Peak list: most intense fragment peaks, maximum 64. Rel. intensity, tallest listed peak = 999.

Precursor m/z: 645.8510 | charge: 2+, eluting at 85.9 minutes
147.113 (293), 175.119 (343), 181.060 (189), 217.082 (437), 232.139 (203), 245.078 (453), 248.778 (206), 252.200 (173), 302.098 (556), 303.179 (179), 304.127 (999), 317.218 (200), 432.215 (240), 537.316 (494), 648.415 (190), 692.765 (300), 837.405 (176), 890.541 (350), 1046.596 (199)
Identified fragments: {"147.11": "y1", "317.22": "y3", "648.42": "y6", "890.54": "y8", "245.08": "b2", "302.10": "b3", "217.08": "a2"}
Interpretation: DEGVELFAIGIK, 99%
Modified residues: none | Theoretical neutral mass: 1289.6867 Da | Mass error: +0.6 ppm | Intensity explained: 40% | Cleavages seen: 6 of 11 | Protein: Collagen alpha-1(XII) chain (COL12A1, F1N401) | Protein positions: 1325-1336 | Species: Bos taurus | Neutral mass: 1289.687 Da | Order taken from the database: D1-E2, E5-L6, F7-I9, G10-I11

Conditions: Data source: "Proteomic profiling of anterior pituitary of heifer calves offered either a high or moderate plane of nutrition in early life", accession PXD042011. Sample organism: Bos taurus. Sample conditions: material: anterior pituitary; treatment: high plane of nutrition; time: 21 weeks of age. Protein cleavage by trypsin. Instrument used: Q Exactive HF. Fragmentation used: HCD.